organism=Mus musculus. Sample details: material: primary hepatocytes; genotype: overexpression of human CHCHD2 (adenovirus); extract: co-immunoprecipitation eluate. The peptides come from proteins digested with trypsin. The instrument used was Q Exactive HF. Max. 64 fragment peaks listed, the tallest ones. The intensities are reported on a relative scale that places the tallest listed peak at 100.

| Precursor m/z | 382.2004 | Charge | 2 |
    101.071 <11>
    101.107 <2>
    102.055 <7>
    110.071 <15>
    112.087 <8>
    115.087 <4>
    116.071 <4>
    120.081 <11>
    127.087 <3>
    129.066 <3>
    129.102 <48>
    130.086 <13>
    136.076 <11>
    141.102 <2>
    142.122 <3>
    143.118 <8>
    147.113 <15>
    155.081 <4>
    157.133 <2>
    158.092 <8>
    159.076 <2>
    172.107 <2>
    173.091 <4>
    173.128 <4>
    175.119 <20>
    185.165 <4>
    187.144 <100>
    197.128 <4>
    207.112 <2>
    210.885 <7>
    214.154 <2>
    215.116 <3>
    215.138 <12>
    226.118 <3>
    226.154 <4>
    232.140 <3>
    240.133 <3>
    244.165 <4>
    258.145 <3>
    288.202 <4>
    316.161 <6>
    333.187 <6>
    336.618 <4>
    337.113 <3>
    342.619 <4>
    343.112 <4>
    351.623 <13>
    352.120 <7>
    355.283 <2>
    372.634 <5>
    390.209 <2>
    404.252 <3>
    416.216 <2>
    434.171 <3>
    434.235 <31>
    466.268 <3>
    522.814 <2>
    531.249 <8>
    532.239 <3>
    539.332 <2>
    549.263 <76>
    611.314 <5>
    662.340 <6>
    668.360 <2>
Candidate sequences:
1. TLDTTGR [0.99]
Calculated mass: 762.3872 Da | Mass error: -1.2 ppm | Bonds covered: 6 of 6 | Protein match: Carnitine O-palmitoyltransferase 1, liver isoform (Cpt1a, P97742) | Measured neutral mass: 762.386 Da | Order not fixed by the main ion series: none
What each peak is:
| m/z | ion |
|---|---|
| 187.144 | a2 |
| 549.263 | y5 |
| 434.235 | y4 |
| 175.119 | y1 |
| 215.138 | b2 |
| 112.087 | immonium R-17 |
| 158.092 | y1-17 |
| 531.249 | y5-18 |
| 662.340 | y6 |
| 333.187 | y3 |
| 316.161 | y3-17 |
| 197.128 | b2-18 |
| 215.116 | y2-17 |
| 232.140 | y2 |
| 532.239 | y5-17 |
| 159.076 | int(TG) |